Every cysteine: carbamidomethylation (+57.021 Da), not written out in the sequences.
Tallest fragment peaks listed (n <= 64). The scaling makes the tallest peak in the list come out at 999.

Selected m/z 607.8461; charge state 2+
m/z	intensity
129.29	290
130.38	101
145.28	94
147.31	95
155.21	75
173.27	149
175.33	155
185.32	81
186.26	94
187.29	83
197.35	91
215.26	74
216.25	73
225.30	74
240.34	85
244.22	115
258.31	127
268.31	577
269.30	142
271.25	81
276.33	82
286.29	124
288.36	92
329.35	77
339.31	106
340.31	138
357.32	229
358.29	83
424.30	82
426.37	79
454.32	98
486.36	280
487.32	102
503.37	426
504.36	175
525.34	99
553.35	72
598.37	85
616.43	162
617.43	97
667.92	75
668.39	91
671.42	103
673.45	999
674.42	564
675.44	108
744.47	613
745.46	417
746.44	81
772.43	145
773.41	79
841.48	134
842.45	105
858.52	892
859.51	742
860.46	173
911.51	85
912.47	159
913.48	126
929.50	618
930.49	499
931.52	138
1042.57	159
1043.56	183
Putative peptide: ATLANAGISQIR (0.99)
Modified residues: none; Mass error: -0.2 ppm; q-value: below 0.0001; Source protein: Small ribosomal subunit protein uS3 (rpsC, Q110B3); Precursor neutral mass: 1213.678 Da; Stretches of unproven order: A1-T2, S9-Q10, I11-R12
Marked peaks: y2 at 288.36, y4 at 503.37, y5 at 616.43, y6 at 673.45, y7 at 744.47, y8 at 858.52, y9 at 929.50, y10 at 1042.57, b2 at 173.27, b3 at 286.29, b4 at 357.32, y2-NH3 at 271.25, y4-NH3 at 486.36, y5-H2O at 598.37, y8-NH3 at 841.48, y9-H2O at 911.51, b2-H2O at 155.21, b3-H2O at 268.31, b4-H2O at 339.31, b5-NH3 at 454.32, b6-NH3 at 525.34, a3 at 258.31, a4 at 329.35, y4-NH3 13C at 487.32, y4 13C at 504.36, y6 13C at 674.42

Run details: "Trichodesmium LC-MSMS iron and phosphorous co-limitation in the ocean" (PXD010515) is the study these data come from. Sample origin: Trichodesmium erythraeum IMS101. Conditions of this sample: strain: IMS101. Protease for the digest: trypsin. These spectra were measured on Orbitrap Fusion. Fragment m/z values are accurate only to about 0.5.